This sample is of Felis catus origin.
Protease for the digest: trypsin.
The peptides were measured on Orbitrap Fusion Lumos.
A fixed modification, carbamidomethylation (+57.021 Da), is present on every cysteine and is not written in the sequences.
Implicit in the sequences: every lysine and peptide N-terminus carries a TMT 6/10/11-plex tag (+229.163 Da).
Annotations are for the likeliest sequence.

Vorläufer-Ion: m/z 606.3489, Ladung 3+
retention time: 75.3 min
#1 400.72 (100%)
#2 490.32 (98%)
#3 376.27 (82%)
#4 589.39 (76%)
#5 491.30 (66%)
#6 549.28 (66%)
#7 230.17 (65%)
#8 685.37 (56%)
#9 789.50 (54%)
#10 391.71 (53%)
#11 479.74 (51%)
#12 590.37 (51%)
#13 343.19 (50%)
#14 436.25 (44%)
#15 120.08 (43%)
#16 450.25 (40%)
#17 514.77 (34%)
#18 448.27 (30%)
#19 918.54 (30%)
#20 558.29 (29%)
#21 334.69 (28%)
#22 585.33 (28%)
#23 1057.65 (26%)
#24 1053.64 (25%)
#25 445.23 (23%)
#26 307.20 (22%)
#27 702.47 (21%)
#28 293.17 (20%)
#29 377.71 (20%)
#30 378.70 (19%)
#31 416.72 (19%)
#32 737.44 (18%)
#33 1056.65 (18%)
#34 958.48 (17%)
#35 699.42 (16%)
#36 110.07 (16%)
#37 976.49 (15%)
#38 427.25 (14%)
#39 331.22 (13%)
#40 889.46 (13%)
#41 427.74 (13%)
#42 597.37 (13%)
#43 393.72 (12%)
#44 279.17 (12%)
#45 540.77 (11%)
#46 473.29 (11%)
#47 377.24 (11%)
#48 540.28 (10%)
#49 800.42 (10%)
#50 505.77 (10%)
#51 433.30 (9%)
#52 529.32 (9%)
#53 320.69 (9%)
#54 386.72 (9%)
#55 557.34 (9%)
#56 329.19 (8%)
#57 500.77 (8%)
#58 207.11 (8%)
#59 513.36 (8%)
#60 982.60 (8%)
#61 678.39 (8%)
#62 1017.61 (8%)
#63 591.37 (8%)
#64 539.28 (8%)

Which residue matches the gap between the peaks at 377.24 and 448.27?
A difference of 71.03 is observed; it matches alanine (A), residue mass 71.04.

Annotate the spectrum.
  376.27 y(1)
  490.32 y(2)
  589.39 y(3)
  702.47 y(4)
  789.50 y(5)
  918.54 y(6)
  1017.61 y(7)
  377.24 b(1)
  448.27 b(2)
  585.33 b(3)
  293.17 b(3)++
  800.42 b(5)
  400.72 b(5)++
  450.25 b(6)++
  514.77 b(7)++
  558.29 b(8)++
  473.29 y(2)-NH3
  334.69 b(4)-H2O++
  391.71 b(5)-H2O++
  505.77 b(7)-H2O++
  549.28 b(8)-H2O++
  557.34 a(3)
  110.07 Imm-H
  120.08 Imm-F
  230.17 tag ion

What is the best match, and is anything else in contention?
FAHTNVESLVNK [99%]

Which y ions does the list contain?
y1, y2, y3, y4, y5, y6 and y7.

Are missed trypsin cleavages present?
It has none.

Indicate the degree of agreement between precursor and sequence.
From the calculated m/z, 606.3489, an error of 0.0 ppm follows.

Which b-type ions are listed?
b1, b2, b3, b5, b6, b7 and b8.